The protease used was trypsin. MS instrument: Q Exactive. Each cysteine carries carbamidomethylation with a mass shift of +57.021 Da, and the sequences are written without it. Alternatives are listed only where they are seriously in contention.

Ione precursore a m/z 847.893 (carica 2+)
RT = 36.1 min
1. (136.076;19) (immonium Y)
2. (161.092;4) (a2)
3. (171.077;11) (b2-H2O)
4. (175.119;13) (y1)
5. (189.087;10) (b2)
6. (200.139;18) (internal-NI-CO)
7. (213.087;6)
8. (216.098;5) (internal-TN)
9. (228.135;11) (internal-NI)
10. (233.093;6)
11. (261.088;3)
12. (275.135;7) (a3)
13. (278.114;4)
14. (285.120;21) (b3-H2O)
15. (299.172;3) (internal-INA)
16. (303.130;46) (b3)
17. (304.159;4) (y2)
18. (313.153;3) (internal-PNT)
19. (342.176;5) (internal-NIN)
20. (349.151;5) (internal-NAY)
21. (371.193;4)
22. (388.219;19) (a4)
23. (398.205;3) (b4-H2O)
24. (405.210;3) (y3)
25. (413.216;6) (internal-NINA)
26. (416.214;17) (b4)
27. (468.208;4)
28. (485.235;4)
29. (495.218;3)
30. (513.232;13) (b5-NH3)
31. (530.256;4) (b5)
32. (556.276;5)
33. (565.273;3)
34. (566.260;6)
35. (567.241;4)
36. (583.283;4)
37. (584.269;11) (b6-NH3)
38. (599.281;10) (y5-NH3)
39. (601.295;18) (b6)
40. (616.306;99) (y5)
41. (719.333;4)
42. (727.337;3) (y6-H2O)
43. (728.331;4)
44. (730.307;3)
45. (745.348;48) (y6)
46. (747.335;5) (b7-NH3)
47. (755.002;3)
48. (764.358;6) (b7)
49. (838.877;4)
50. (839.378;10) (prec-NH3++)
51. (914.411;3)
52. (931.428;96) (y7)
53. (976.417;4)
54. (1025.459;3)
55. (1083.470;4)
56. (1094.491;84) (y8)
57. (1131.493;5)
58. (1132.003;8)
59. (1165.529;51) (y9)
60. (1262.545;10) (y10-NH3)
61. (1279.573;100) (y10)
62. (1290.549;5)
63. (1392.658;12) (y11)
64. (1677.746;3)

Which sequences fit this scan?
STNINAYWEPNTER 0.99

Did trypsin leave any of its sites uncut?
None were missed.

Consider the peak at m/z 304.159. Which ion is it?
The ion observed at m/z 304.159 is y2. It represents the last 2 residues (ER), charge 1+.

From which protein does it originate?
UPF0482 protein plu2232 (plu2232, Q7N4T5), residues 95 to 108.

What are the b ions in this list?
b2, b3, b4, b5, b6 and b7.